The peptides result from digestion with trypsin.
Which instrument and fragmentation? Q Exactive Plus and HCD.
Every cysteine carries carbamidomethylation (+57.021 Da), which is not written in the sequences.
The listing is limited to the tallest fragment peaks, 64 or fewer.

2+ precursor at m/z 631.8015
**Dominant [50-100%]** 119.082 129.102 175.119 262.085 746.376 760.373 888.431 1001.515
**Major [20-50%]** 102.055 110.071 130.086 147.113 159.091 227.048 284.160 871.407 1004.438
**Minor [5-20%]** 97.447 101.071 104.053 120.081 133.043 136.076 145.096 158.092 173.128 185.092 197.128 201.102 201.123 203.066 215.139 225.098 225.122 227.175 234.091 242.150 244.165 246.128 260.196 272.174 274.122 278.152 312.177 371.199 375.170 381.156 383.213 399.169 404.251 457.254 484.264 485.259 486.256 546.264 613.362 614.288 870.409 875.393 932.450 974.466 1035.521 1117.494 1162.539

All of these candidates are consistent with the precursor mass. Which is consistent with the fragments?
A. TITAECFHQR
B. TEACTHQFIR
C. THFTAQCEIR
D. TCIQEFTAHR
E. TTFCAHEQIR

Option D. In terms of matched b and y ions, the counts are 2 for A, 1 for B, 1 for C, 9 for D and 1 for E.

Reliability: very high
Fragment ions:
* 101.071 = immonium Q
* 102.055 = immonium E
* 110.071 = immonium H
* 120.081 = immonium F
* 133.043 = immonium C(cam)
* 158.092 = y1-NH3
* 175.119 = y1
* 234.091 = a2
* 262.085 = b2
* 312.177 = y2
* 375.170 = b3
* 383.213 = y3
* 484.264 = y4
* 760.373 = y6
* 871.407 = y7-NH3
* 888.431 = y7
* 1001.515 = y8